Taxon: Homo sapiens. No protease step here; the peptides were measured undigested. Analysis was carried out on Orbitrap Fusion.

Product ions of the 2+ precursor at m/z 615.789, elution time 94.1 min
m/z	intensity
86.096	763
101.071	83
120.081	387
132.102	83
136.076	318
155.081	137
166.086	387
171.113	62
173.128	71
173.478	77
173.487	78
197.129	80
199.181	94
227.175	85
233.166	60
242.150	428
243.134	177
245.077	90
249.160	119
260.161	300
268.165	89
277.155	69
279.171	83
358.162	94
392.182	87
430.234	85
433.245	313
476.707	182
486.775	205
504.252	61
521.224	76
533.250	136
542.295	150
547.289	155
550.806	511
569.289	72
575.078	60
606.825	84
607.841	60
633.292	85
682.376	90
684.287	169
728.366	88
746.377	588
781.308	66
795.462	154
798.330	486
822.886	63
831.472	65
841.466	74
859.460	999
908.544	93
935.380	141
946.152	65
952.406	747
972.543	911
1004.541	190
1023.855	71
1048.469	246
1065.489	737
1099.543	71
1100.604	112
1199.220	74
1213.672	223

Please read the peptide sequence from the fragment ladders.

Charge 2+ and m/z 615.789 put the neutral mass of the precursor at 1229.563 Da.

y ladder (C-terminus first), start = water + proton (19.018):
y1 166.086: +147.068 = F
y2 279.171: +113.085 = L/I
y4 433.245: +154.074 = maybe G + P; order not shown
y5 547.289: +114.044 = N
Intact peptide (MH+) less the final y ion: 683.28 = a stretch that the mass alone does not identify

b fragments, read from the N-terminus, starting with one proton (1.007):
b2 277.155: +276.148 = maybe L/I + Y; order not shown
b3 392.182: +115.027 = D
b4 521.224: +129.042 = E
b5 684.287: +163.063 = Y
b6 798.330: +114.043 = N
b8 952.406: +154.076 = maybe G + P; order not shown
b9 1065.489: +113.083 = L/I
Step from the final b ion to the whole peptide (MH+ - H2O): 147.07 = F

Reading, N- to C-terminus: <gap 276.148>DEYN<gap 154.076>LF (unresolved stretches are given as masses). Leu and Ile weigh the same, so both are written L.

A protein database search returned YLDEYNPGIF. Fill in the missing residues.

YL accounts for the 276.148 gap (calc. 276.147).
PG accounts for the 154.076 gap (calc. 154.074).
The whole peptide comes to 1229.560 Da, against 1229.563 measured.

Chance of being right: 0.99
Marked peaks:
| m/z | ion |
|---|---|
| 86.10 | imm(L/I) |
| 952.41 | b8 |
| 1065.49 | b9 |
| 798.33 | b6 |
| 120.08 | imm(F) |
| 166.09 | y1 |
| 136.08 | imm(Y) |
| 433.25 | y4 |
| 1048.47 | b9-NH3 |
| 684.29 | b5 |
| 547.29 | y5 |
| 935.38 | b8-NH3 |
| 155.08 | int(PG) |
| 249.16 | a2 |
| 358.16 | int(LDE) |
| 245.08 | int(DE) |
| 268.17 | int(PGI) |
| 392.18 | b3 |
| 279.17 | y2 |
| 521.22 | b4 |
| 277.16 | b2 |
| 781.31 | b6-NH3 |
| 171.11 | int(GI) |